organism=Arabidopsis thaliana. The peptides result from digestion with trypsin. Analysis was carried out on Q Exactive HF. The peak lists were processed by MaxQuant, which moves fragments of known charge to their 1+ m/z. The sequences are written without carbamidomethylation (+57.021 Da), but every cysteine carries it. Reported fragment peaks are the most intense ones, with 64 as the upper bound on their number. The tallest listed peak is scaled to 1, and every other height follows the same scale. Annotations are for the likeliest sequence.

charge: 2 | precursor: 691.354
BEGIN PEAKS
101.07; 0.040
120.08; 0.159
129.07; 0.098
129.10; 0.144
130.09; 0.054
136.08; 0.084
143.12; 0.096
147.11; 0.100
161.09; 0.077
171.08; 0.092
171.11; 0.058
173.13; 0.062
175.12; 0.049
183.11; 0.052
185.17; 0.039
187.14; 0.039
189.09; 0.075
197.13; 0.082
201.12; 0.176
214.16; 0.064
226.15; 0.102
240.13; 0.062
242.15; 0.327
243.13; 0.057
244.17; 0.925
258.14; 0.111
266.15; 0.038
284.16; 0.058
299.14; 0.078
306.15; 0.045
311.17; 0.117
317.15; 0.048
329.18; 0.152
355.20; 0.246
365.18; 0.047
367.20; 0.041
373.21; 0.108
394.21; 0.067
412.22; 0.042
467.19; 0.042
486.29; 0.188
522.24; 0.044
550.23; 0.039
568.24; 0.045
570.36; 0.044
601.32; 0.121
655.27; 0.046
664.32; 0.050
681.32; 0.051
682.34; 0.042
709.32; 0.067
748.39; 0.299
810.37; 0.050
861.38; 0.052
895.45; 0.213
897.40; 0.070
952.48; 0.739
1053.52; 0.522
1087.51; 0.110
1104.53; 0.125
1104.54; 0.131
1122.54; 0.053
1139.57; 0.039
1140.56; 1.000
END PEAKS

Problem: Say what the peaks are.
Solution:
| m/z | ion |
|---|---|
| 147.11 | y1 |
| 244.17 | y2 |
| 373.21 | y3 |
| 486.29 | y4 |
| 601.32 | y5 |
| 748.39 | y6 |
| 895.45 | y7 |
| 952.48 | y8 |
| 1053.52 | y9 |
| 1140.56 | y10 |
| 129.07 | b2 |
| 242.15 | b3 |
| 329.18 | b4 |
| 129.10 | y1-H2O |
| 130.09 | y1-NH3 |
| 226.15 | y2-H2O |
| 355.20 | y3-H2O |
| 1122.54 | y10-H2O |
| 311.17 | b4-H2O |
| 412.22 | b5-H2O |
| 101.07 | a2 |
| 214.16 | a3 |
| 143.12 | int. GI-CO |
| 161.09 | int. ST-CO |
| 171.08 | int. ST-H2O |
| 171.11 | int. GI |
| 173.13 | int. IS-CO |
| 183.11 | int. IS-H2O |
| 189.09 | int. ST |
| 201.12 | int. IS |
| 240.13 | int. GIS-H2O |
| 243.13 | int. LQ[Deamidated] |
| 258.14 | int. GIS |
| 306.15 | int. TGF |
| 467.19 | int. GFFD |
| 120.08 | imm(F) |

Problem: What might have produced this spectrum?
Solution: AGISTGFFDLQ[Deamidated]PK
Est. probability: 99%